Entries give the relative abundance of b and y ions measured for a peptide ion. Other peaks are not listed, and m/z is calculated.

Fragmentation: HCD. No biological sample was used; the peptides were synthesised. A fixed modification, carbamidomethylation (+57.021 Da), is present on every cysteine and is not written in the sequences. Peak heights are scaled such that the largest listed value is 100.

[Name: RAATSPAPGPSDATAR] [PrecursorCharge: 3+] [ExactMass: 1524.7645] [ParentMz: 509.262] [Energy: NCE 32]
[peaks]
(655.352 100) <b7>
(436.217 94) <y9++>
(871.427 51) <y9>
(774.374 50) <y8>
(487.262 48) <b5>
(359.180 44) <y7++>
(717.353 38) <y7>
(418.241 18) <y4>
(620.300 16) <y6>
(533.268 9) <y5>
(809.426 8) <b9>
(387.691 7) <y8++>
(175.119 5) <y1>
(292.661 3) <b6++>
(347.204 3) <y3>
(584.315 2) <b6>
(376.706 2) <b8++>
(942.464 2) <y10>
(400.230 2) <b4>
(328.180 1) <b7++>
(246.156 1) <y2>
(405.217 1) <b9++>
(676.334 1) <b15++>
(520.262 1) <y11++>

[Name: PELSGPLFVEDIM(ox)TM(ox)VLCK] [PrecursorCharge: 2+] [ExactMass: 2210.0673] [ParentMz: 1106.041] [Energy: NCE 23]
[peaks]
(940.514 100) <b9>
(841.445 86) <b8>
(1271.568 75) <y10>
(992.993 73) <y17++>
(307.143 72) <y2>
(1370.636 64) <y11>
(1069.556 58) <b10>
(694.377 53) <b7>
(340.187 52) <b3>
(1142.525 48) <y9>
(1184.583 46) <b11>
(420.228 46) <y3>
(427.219 45) <b4>
(936.451 39) <y16++>
(1027.498 39) <y8>
(484.240 37) <b5>
(892.935 35) <y15++>
(914.414 34) <y7>
(1517.705 33) <y12>
(864.424 30) <y14++>
(227.103 26) <b2>
(1297.667 24) <b12>
(519.296 15) <y4>
(1727.842 11) <y14>
(767.379 9) <y6>
(147.113 7) <y1>

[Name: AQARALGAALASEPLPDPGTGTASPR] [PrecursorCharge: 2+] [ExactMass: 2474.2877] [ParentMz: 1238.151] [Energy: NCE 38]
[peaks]
(843.432 100) <y9>
(1632.870 25) <b17>
(1210.654 6) <b13>
(272.172 4) <y2>
(427.241 4) <b4>
(1265.648 3) <y13>
(200.103 3) <b2>
(175.119 2) <y1>
(359.204 2) <y3>
(588.310 2) <y6>
(923.542 1) <b10>
(271.140 1) <b3>
(1420.791 1) <b15>
(810.458 1) <b9>
(498.278 1) <b5>
(1055.512 1) <y11>
(430.241 1) <y4>
(994.579 1) <b11>
(611.362 1) <b6>
(1552.760 1) <y16>
(1081.611 1) <b12>
(739.421 1) <b8>
(531.289 1) <y5>
(1481.723 1) <y15>
(746.379 1) <y8>
(689.358 1) <y7>
(668.384 1) <b7>

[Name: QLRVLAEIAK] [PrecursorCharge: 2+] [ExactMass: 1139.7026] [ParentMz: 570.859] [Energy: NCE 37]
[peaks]
(810.483 100) <b7>
(218.150 30) <y2>
(147.113 29) <y1>
(923.567 19) <b8>
(681.441 14) <b6>
(994.604 11) <b9>
(331.234 6) <y3>
(405.745 5) <b7++>
(610.404 4) <b5>
(398.251 3) <b3>
(497.319 2) <b4>
(242.150 2) <b2>
(341.224 2) <b6++>
(644.398 2) <y6>
(531.314 2) <y5>
(305.705 1) <b5++>
(462.287 1) <b8++>
(460.277 1) <y4>
(743.466 1) <y7>
(899.567 1) <y8>
(506.829 1) <y9++>
(450.287 1) <y8++>

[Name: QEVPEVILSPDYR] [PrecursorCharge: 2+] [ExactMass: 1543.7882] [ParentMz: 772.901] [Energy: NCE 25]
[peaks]
(594.817 100) <y10++>
(863.462 48) <y7>
(637.294 43) <y5>
(750.378 39) <y6>
(550.262 21) <y4>
(962.531 12) <y8>
(338.182 6) <y2>
(644.351 4) <y11++>
(1188.626 3) <y10>

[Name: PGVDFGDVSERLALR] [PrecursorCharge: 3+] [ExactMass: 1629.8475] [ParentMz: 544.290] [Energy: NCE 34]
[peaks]
(767.405 100) <y14++>
(631.846 68) <y11++>
(689.360 62) <y12++>
(472.288 43) <y8++>
(155.081 40) <b2>
(738.894 28) <y13++>
(558.312 23) <y10++>
(369.177 15) <b4>
(175.119 14) <y1>
(254.150 11) <b3>
(688.294 5) <b7>
(314.716 4) <y5++>
(529.801 3) <y9++>
(422.754 2) <y7++>
(516.245 2) <b5>
(672.333 2) <b13++>
(359.240 2) <y3>
(288.203 1) <y2>
(580.273 1) <b11++>
(636.815 1) <b12++>